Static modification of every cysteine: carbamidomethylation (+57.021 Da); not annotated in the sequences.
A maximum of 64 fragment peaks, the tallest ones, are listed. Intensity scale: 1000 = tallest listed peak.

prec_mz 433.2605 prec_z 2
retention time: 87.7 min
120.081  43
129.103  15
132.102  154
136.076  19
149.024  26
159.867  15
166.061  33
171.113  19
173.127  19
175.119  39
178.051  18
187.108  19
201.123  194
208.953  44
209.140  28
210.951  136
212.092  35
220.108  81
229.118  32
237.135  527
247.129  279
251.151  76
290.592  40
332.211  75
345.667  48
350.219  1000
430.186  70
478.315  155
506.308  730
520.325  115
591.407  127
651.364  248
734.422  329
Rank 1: VHLVGIDI
Posterior probability: 98%
Formula: C40H68N10O11; Matched intensity: 71%; Precursor neutral mass: 864.506 Da; Specificity: one end was not made by the enzyme
Assignments: 132.102 is y1, 171.113 is int. GI, 209.140 is a2, 229.118 is y2-H2O, 237.135 is b2, 247.129 is y2, 251.151 is int. HL, 332.211 is b3-H2O, 350.219 is b3, 478.315 is a5, 506.308 is b5, 734.422 is b7

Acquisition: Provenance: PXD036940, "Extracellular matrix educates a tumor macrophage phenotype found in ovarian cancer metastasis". Taxonomy: Homo sapiens. Sample conditions: clinical group: ovarian cancer metastasis; extract: ECM enrichment, urea solubilization, trypsin digest. Digestion protease: trypsin. Spectrometer: Q Exactive.